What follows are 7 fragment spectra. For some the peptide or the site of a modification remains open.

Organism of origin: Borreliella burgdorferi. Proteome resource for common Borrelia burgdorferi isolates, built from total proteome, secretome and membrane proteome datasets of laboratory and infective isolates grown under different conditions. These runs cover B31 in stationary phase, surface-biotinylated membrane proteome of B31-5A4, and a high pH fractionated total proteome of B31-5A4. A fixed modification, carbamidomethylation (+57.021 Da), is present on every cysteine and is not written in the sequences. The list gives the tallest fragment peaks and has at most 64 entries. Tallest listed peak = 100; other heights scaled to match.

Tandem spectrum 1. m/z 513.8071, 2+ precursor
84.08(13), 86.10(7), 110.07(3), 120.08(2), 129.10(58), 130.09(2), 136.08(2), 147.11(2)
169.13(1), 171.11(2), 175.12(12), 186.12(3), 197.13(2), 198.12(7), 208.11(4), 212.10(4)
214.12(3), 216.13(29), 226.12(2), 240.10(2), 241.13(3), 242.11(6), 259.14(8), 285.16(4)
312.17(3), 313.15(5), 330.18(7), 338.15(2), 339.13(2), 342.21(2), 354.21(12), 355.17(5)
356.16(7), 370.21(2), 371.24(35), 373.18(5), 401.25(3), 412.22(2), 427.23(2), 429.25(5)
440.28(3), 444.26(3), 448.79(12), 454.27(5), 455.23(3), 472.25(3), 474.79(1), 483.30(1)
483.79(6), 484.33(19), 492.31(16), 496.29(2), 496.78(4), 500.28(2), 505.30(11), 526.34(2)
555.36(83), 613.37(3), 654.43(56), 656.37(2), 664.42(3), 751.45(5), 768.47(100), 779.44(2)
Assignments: 84.08: imm K-NH3 | 86.10: imm L/I | 169.13: internal-PV-CO | 171.11: internal-VA | 175.12: y1 | 186.12: internal-NV-CO | 197.13: internal-PV | 214.12: internal-NV | 285.16: internal-NVA | 342.21: internal-KNV | 354.21: y3-NH3 | 371.24: y3 | 440.28: y8-NH3^2+ | 448.79: y8^2+ | 484.33: y4 | 555.36: y5 | 654.43: y6 | 751.45: y7-NH3 | 768.47: y7
Best hit: (ac)-SKNVAIPVR via the M+1 peak (fairly confident, 90%)

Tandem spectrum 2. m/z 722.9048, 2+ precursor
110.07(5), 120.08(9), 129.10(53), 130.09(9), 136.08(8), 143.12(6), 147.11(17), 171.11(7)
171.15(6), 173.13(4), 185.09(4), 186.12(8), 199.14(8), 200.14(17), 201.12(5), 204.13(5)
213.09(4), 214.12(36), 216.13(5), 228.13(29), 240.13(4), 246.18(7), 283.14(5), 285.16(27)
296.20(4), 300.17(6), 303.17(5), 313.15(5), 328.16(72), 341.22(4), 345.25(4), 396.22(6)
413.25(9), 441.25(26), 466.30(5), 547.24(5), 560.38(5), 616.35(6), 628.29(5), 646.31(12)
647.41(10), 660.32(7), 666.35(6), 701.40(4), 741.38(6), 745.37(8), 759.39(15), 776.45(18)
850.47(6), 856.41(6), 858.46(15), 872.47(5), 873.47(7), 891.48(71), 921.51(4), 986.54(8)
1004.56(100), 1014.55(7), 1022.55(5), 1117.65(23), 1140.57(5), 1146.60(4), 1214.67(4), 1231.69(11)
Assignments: 129.10: y1-H2O | 130.09: y1-NH3 | 147.11: y1 | 171.15: internal-VV-CO | 199.14: internal-VV | 216.13: internal-SK | 246.18: y2 | 285.16: internal-SSK-H2O | 303.17: internal-SSK | 345.25: y3 | 560.38: y5 | 647.41: y6 | 776.45: y7 | 873.47: y8-H2O | 891.48: y8 | 1004.56: y9 | 1117.65: y10 | 1214.67: y11-H2O
Best hit: (ac)-GLN(deam)IIDESSKVVK (tentative, 55%); alternatively (ac)-GLNIIDESSKVVK via the M+1 peak (doubtful, 30%)
A deamidated peptide is hard to tell from a heavier isotope of the unmodified one.

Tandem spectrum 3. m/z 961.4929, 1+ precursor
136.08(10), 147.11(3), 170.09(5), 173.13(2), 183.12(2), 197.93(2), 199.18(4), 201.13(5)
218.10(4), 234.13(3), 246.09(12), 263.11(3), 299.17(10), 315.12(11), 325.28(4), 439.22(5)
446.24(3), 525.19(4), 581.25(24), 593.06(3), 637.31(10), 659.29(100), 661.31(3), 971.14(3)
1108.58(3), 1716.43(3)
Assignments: none
Best hit: no peptide assigned

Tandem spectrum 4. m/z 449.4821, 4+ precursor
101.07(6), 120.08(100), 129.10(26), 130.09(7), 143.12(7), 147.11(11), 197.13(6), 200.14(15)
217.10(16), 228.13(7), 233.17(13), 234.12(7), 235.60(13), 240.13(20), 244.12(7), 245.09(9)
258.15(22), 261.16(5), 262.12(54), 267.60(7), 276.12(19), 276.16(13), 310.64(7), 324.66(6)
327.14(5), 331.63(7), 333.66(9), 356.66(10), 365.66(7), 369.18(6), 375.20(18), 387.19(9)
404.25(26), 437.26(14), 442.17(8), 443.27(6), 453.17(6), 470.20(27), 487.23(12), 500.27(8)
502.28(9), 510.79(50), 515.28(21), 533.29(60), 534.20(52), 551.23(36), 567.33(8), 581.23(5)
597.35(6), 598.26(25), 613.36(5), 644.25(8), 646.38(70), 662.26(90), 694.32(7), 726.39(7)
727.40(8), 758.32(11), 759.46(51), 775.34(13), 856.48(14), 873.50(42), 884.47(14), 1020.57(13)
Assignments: 101.07: imm Q | 120.08: imm F | 129.10: y1-H2O | 130.09: y1-NH3 | 147.11: y1 | 200.14: internal-NL-CO | 228.13: internal-NL | 233.17: internal-IF-CO | 234.12: internal-FN-CO | 258.15: y2-H2O | 261.16: internal-IF | 262.12: internal-FN | 267.60: b4^2+ | 276.16: y2 | 331.63: b5^2+ | 369.18: internal-EKE-H2O | 375.20: internal-IFN | 387.19: internal-EKE | 404.25: y3 | 437.26: y7^2+ | 470.20: b4-CH4SO | 500.27: internal-IEKE | 502.28: y8-NH3^2+ | 510.79: y8^2+ | 515.28: y4-H2O | 533.29: y4 | 534.20: b4 | 567.33: y9^2+ | 598.26: b5-CH4SO | 644.25: b5-H2O | 646.38: y5 | 662.26: b5 | 758.32: b6-NH3 | 759.46: y6 | 775.34: b6 | 856.48: y7-NH3 | 873.50: y7 | 1020.57: y8
Best hit: M(ox)RDDQIFNLIEKEK (confident, 99%)

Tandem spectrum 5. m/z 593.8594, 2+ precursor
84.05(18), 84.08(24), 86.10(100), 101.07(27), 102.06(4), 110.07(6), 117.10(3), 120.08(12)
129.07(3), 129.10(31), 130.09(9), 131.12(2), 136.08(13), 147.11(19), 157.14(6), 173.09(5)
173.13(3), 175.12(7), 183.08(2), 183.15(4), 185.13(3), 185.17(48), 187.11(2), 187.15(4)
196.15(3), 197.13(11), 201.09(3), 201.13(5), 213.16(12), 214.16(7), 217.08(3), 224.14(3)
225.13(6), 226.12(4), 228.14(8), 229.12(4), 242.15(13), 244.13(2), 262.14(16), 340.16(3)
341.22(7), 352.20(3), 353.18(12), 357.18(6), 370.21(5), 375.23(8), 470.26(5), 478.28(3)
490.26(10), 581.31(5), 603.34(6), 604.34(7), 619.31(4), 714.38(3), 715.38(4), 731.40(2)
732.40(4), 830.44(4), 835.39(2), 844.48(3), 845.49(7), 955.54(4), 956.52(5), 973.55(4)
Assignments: 84.05: imm Q-NH3 | 84.08: imm K-NH3 | 86.10: imm L/I | 101.07: imm Q | 129.10: y1-H2O | 130.09: y1-NH3 | 147.11: y1 | 357.18: internal-LQN(deam) | 375.23: y3 | 470.26: internal-LLQN(deam) | 490.26: y4 | 714.38: y6-NH3 | 731.40: y6 | 844.48: y7
Best hit: KLTLLQN(deam)N(deam)LK (leaning, 75%); alternatively KLTLLQN(deam)LN(deam)K (doubtful, 20%)
The order of two neighbouring residues is in doubt.

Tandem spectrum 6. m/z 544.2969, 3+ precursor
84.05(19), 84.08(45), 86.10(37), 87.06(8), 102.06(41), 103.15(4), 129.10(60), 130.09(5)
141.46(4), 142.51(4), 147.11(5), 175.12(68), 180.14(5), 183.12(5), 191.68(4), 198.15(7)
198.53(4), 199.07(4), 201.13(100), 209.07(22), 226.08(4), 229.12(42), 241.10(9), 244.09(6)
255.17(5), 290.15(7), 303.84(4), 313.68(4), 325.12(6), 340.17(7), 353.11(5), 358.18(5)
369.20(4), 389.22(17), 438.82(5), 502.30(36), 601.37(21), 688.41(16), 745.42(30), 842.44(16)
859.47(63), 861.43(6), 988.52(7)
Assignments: none
Best hit: no confident match

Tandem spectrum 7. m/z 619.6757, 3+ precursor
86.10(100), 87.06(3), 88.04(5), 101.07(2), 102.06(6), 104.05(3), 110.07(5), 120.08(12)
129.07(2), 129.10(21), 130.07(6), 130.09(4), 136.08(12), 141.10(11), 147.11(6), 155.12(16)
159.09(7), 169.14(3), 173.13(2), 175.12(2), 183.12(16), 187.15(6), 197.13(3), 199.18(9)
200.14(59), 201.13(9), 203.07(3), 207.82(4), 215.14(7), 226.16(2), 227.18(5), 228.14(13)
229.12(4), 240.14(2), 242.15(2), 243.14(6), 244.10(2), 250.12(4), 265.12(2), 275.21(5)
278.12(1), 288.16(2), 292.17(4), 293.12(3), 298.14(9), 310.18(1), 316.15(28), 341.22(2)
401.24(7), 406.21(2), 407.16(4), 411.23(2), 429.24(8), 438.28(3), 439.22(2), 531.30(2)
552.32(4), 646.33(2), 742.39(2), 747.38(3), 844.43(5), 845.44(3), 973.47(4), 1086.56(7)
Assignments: none
Best hit: unknown